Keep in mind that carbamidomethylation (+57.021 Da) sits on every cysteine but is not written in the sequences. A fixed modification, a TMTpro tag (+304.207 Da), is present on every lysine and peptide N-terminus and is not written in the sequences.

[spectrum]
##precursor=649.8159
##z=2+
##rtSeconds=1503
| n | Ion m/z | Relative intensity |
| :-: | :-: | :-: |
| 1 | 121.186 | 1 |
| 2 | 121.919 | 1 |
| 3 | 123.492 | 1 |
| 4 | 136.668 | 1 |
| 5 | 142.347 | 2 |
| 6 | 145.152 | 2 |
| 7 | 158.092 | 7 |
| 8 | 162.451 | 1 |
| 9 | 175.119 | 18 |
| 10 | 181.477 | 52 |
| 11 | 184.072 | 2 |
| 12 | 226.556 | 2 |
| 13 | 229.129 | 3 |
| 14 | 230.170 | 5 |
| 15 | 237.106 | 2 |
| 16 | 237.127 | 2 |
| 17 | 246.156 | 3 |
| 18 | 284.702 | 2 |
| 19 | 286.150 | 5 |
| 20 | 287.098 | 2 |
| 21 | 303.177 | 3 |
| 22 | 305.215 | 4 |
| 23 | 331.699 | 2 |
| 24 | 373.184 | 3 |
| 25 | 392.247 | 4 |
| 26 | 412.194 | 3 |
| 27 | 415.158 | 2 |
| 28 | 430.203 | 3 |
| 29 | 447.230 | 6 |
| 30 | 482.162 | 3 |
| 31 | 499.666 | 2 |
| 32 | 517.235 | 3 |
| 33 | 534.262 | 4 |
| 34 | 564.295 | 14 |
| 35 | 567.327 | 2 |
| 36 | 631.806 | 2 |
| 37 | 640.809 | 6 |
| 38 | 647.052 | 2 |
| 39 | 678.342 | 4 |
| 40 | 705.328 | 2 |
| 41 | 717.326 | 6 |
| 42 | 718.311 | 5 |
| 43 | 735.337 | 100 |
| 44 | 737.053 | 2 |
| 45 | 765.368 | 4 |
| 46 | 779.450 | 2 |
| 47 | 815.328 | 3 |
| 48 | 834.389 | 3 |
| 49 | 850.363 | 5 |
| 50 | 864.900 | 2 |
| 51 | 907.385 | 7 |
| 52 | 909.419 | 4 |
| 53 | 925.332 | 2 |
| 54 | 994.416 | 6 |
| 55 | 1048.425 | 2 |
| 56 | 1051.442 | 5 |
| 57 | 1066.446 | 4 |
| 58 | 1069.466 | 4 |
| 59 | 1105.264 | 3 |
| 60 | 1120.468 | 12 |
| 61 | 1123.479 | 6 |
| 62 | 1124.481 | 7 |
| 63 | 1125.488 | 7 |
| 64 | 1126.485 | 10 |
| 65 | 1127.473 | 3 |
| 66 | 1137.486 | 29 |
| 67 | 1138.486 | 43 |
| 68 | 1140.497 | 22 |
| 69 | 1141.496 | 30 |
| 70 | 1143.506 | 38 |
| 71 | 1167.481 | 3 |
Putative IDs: {"SGDGGSSGSGAR": "99%"}
Mods: only the fixed ones | Molecular formula: C43[13C]7H84N16[15N]2O22 | Mass error: -0.8 ppm | Intensity explained: 39% | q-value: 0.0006 | Protein: Protein CDV3 (Cdv3, Q4VAA2) | Protein's organism: Mus musculus
Peak identities: 175.119 [y1] | 246.156 [y2] | 303.177 [y3] | 447.230 [y5] | 534.262 [y6] | 735.337 [y9] | 850.363 [y10] | 907.385 [y11] | 392.247 [b1] | 564.295 [b3] | 678.342 [b5] | 765.368 [b6] | 909.419 [b8] | 158.092 [y1-NH3] | 229.129 [y2-NH3] | 286.150 [y3-NH3] | 373.184 [y4-NH3] | 430.203 [y5-NH3] | 517.235 [y6-NH3] | 717.326 [y9-H2O] | 718.311 [y9-NH3] | 834.389 [b7-H2O] | 640.809 [prec-H2O^2+] | 287.098 [int(GDGG)] | 305.215 [cleaved tag]

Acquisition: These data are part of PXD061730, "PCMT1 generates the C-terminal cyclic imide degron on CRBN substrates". Species in the dataset: Homo sapiens and Mus musculus. Sample details: run type: fraction series; material: hippocampus; tmt channels: wild type and Crbn knockout mice (4 each); fraction: 4. The proteins underwent trypsin digestion. Fragmentation by HCD; spectra measured on Orbitrap Eclipse.